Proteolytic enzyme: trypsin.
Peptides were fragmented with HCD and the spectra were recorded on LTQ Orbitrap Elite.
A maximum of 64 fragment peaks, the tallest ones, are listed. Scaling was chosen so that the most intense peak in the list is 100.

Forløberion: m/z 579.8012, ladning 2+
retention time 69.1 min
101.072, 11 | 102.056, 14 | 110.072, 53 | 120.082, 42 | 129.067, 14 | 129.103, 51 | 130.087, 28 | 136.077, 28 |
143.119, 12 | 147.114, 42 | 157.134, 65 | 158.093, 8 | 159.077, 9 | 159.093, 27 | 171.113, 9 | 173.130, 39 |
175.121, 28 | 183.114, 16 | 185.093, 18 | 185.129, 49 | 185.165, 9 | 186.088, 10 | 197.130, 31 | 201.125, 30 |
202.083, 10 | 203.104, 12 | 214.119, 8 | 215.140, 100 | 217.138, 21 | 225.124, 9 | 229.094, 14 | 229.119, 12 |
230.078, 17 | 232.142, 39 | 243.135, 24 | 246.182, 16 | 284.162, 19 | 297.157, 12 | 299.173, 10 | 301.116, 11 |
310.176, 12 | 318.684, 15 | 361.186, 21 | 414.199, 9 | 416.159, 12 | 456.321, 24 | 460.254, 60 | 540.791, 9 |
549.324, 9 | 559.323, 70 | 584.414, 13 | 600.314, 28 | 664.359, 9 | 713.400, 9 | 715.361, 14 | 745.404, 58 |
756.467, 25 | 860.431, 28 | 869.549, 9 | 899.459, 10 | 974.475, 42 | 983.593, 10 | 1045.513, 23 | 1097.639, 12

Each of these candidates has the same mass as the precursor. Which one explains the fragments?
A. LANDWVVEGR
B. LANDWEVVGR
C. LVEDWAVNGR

A. Count the b and y ions that match: 12 for A, 10 for B and 3 for C.

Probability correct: 99%
Ion assignments:
102.06 immonium E
157.13 a2
158.09 y1-NH3
159.09 immonium W
175.12 y1
185.13 b2
232.14 y2
299.17 b3
301.12 AND internal
361.19 y3
414.20 b4
416.16 NDW internal
460.25 y4
559.32 y5
745.40 y6
860.43 y7
974.48 y8
1045.51 y9
Likely interfering peptide: LREQHFTVSAIHADLPQAER (4+, m/z 580.31): y5 600.31, b5 664.36, y6 713.40, y8 899.46